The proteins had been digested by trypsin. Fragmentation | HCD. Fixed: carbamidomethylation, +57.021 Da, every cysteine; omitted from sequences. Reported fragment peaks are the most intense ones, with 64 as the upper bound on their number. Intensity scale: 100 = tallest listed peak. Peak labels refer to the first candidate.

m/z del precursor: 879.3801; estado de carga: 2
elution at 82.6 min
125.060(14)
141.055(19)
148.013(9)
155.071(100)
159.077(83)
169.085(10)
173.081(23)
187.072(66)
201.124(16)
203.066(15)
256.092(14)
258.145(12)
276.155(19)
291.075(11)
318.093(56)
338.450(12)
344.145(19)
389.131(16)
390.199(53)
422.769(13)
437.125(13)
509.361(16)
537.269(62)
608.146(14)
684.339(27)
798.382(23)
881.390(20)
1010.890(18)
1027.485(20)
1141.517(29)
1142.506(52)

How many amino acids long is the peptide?
Residue count: 15.

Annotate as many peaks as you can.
{"a2": 159.077, "b2": 187.072, "int SD": 203.066, "b3-H2O": 256.092, "y2-H2O": 258.145, "y2": 276.155, "int SDD": 318.093, "int DDL": 344.145, "b4": 389.131, "y3": 390.199, "y4": 537.269, "y5": 684.339, "y6": 798.382, "y9": 1141.517}

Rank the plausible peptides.
DASDDLDDLNFFNQ(+0.98)K [very likely, 85%]; alternatively DASDDLDDLNFFN(+0.98)QK [long shot, 10%]

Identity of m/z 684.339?
The peak at m/z 684.339 is assigned to y5, which represents the last 5 residues (FFNQK), charge 1+.

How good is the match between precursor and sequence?
Using the theoretical m/z of 879.3787, one obtains an error of +1.6 ppm.